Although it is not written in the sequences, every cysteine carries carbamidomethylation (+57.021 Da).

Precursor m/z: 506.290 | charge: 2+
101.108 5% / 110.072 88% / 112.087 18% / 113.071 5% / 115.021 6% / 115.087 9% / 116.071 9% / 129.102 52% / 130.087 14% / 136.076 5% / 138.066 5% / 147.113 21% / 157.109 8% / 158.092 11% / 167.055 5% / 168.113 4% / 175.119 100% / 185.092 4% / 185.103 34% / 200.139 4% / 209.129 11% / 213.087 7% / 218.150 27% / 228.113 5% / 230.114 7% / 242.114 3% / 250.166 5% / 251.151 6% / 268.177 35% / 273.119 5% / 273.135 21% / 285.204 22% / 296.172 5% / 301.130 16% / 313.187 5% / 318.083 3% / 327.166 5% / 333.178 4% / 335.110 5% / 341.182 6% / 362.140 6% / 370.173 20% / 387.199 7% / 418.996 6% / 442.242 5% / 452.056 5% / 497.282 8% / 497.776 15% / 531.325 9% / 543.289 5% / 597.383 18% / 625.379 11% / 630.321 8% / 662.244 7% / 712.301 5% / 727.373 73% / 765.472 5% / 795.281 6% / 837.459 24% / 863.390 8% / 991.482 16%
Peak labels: y1 +R at 175.119; y3 +PD at 387.199; y5 +GV at 543.289; y6 +S at 630.321; y7 +P at 727.373; y8²⁺ +R at 442.242; b2 +KR at 285.204; b6 at 625.379; b8 +PD at 837.459; y1-H2O at 157.109; y1-NH3 at 158.092; y2-NH3 at 273.119; y3-NH3 at 370.173; b2-NH3 at 268.177; a1 at 101.108; a6 at 597.383; precursor-H2O²⁺ at 497.282; precursor-NH3²⁺ at 497.776; internal PS at 185.092; internal PD at 213.087; internal PSG at 242.114; internal PSGV at 341.182; imm(R-NH3) at 112.087
Potential peptides: {"KRPSGVPDR": 0.99}
Modifications: none
Elemental formula: C42H74N16O13
Calculated mass: 1010.5621 Da
Backbone bonds with an ion: 6 of 8
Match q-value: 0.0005
Protein's organism: Equus caballus
Order not fixed by the main ion series: G5-V6, P7-D8

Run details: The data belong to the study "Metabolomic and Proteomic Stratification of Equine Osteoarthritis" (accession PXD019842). This one is from Equus caballus. Recorded for this sample: material: synovial fluid; extract: native (no depletion). Protease: trypsin. Data were collected on Q Exactive.